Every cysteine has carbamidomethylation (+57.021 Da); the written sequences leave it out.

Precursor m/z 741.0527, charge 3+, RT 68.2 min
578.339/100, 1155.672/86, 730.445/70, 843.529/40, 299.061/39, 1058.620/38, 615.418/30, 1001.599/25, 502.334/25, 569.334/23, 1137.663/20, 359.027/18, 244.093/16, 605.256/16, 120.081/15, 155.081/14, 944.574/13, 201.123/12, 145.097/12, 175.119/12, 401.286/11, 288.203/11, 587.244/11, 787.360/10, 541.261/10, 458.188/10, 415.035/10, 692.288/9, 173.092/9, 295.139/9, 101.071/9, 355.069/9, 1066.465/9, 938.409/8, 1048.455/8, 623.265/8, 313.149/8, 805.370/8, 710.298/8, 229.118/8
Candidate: ATDSTFSLDQPGGTLDLTLIR (99%)
Formula: C96H157N25O35 | Calculated monoisotopic mass: 2220.1274 Da | Backbone bonds with an ion: 15 of 20 | Observed mass: 2220.136 Da
Fragment ions: {"y11++": 578.34, "y11": 1155.67, "y6": 730.45, "y7": 843.53, "y10": 1058.62, "y5": 615.42, "y9": 1001.60, "y4": 502.33, "y11-H2O++": 569.33, "y11-H2O": 1137.66, "internal DQ": 244.09, "b6-H2O": 605.26, "imm F": 120.08, "b2-H2O": 155.08, "y8": 944.57, "internal SL": 201.12, "a2": 145.10, "y1": 175.12, "y3": 401.29, "y2": 288.20, "internal PGGTLD": 541.26, "b5-H2O": 458.19, "b7-H2O": 692.29, "b2": 173.09, "imm Q": 101.07, "b10": 1066.47, "b9": 938.41, "b10-H2O": 1048.46, "b6": 623.27, "internal PGGT": 313.15, "b8-H2O": 805.37, "b7": 710.30, "internal LD": 229.12}

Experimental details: The sample analysed here came from Homo sapiens. Conditions of this sample: strain: U2OS; material: cells; extract: SUMO-modified peptides enriched; method: Q Exactive HF, fractionated; fraction: fraction 4. Method used for fragmentation: HCD.